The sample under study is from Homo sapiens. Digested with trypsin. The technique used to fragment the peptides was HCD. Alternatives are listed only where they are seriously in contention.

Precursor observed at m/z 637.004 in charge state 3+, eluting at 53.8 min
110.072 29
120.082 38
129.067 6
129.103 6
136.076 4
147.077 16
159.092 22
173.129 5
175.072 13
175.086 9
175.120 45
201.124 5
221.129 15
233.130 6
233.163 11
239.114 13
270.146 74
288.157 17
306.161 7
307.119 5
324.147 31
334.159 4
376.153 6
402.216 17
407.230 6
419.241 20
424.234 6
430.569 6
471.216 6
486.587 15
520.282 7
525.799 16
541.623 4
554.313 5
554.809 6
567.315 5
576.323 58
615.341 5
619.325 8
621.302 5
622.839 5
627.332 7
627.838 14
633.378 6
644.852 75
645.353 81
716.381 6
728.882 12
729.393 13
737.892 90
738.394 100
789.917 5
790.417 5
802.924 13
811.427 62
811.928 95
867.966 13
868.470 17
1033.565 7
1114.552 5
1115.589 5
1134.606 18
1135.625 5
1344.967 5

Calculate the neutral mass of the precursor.
With 1.00728 as the proton mass, (m/z − 1.00728) × 3 = 1907.990 Da.

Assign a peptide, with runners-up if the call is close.
SSLFWHTFNRLTPFR
Match confidence: near certain

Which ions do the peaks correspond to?
175.120 [y1], 419.241 [y3], 633.378 [y5], 525.799 [y8 2+], 576.323 [y9 2+], 644.852 [y10 2+], 737.892 [y11 2+], 811.427 [y12 2+], 867.966 [y13 2+], 175.072 [b2], 288.157 [b3], 621.302 [b5], 402.216 [y3-NH3], 1033.565 [y8-NH3], 1134.606 [y9-NH3], 567.315 [y9-H2O 2+], 728.882 [y11-H2O 2+], 270.146 [b3-H2O], 147.077 [a2], 173.129 [internal SL-CO], 201.124 [internal SL], 239.114 [internal HT], 324.147 [internal WH], 471.216 [internal FWH], 110.072 [immonium H], 120.082 [immonium F], 159.092 [immonium W], 645.353 [y10 2+ isotope], 738.394 [y11 2+ isotope], 811.928 [y12 2+ isotope], 868.470 [y13 2+ isotope]

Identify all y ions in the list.
y1, y3, y5, y8, y9, y10, y11, y12 and y13.

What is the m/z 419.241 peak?
Identity of m/z 419.241: y3 - the last 3 residues (PFR), charge 1+.